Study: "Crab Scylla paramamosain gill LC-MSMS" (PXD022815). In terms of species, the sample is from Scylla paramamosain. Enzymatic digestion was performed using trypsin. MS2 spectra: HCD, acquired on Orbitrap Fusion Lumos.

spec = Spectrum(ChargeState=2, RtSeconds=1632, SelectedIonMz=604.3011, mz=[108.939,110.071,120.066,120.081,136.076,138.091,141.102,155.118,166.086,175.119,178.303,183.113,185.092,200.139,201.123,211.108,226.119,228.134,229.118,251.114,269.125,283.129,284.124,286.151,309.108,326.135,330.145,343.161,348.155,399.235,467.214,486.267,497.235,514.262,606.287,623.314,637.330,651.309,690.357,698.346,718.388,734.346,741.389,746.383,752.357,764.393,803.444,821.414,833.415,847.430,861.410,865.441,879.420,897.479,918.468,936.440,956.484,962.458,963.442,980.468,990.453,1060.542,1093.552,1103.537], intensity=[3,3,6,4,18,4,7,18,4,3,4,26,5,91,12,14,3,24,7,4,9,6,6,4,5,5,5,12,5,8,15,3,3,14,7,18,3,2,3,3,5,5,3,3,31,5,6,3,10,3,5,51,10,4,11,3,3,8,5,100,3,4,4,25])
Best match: NLDIERPSYT [99%]
Mods: none
Calculated mass: 1206.5881 Da
Precursor error: -0.3 ppm
Bond coverage: 8 of 9
Observed mass: 1206.588 Da
Termini: one end was not made by the enzyme
Residues the ladder does not order: P7-S8
Interpreted peaks: [(120.066, "y(1)"), (136.076, "imm. Y"), (185.092, "int PS"), (200.139, "a(2)"), (201.123, "int LD-CO"), (211.108, "b(2)-NH3"), (228.134, "b(2)"), (229.118, "int LD"), (283.129, "y(2)"), (286.151, "int ER"), (326.135, "b(3)-NH3"), (330.145, "int PSY-H2O"), (343.161, "b(3)"), (348.155, "int PSY"), (399.235, "int IER"), (467.214, "y(4)"), (514.262, "int DIER"), (606.287, "y(5)-NH3"), (623.314, "y(5)"), (734.346, "y(6)-H2O"), (741.389, "b(6)"), (752.357, "y(6)"), (821.414, "b(7)-NH3"), (847.430, "y(7)-H2O"), (865.441, "y(7)"), (962.458, "y(8)-H2O"), (963.442, "y(8)-NH3"), (980.468, "y(8)"), (1093.552, "y(9)")]